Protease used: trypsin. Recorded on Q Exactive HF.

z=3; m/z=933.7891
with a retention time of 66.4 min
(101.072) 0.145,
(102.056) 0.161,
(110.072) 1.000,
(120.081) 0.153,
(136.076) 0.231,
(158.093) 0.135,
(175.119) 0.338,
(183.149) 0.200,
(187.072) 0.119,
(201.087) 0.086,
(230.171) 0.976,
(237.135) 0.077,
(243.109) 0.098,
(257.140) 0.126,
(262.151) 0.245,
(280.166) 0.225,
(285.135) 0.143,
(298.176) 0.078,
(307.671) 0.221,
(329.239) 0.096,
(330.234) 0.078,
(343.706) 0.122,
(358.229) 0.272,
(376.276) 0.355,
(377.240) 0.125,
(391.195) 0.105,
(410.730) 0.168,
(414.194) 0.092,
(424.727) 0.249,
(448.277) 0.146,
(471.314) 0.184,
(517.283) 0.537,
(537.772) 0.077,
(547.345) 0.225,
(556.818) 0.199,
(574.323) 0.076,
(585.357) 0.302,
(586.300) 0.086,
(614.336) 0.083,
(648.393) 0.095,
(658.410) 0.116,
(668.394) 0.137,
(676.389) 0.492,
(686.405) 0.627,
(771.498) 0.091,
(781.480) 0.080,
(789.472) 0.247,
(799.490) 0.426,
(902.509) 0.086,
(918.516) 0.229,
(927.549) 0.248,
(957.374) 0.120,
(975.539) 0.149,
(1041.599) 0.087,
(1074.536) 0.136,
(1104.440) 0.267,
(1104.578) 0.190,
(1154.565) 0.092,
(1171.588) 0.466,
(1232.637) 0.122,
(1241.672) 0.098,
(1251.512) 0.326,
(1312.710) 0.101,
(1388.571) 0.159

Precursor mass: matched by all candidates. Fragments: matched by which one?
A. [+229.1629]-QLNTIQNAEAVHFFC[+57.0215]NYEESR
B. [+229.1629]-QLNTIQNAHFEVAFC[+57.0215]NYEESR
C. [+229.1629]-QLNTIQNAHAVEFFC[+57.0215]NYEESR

Candidate A: [+229.1629]-QLNTIQNAEAVHFFC[+57.0215]NYEESR. Matched ions (b and y): 16 for A, 12 for B and 13 for C.

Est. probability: 99%
Identified fragments: immonium H (110.072), whole tag (230.171), b4+ (686.405), b5+ (799.490), y1+ (175.119), y9+ (1251.512), b3+ (585.357), b1+ (358.229), y8+ (1104.440), b6+ (927.549), y2+ (262.151), immonium Y (136.076), b2+ (471.314), immonium E (102.056), y10+ (1388.571), immonium F (120.081), immonium Q (101.072), HF internal (285.135), b4-H2O+ (668.394), y1-NH3+ (158.093), HF-CO internal (257.140), y7+ (957.374), a4+ (658.410), y3+ (391.195), b10+ (1312.710), QN internal (243.109), b9+ (1241.672), a5+ (771.498), b7+ (1041.599), AE internal (201.087), b5-H2O+ (781.480), a1+ (330.234), VH internal (237.135)
Probable second peptide in the scan: [+229.1629]-FAVELEGEQPISVPPSTNHTVYR, charge 3, m/z 933.83; its peaks: b2+ (448.277), b3+ (547.345), b4+ (676.389), b5+ (789.472), b6+ (918.516), b7+ (975.539), y9+ (1074.536), b8+ (1104.578), y10+ (1171.588), b9+ (1232.637)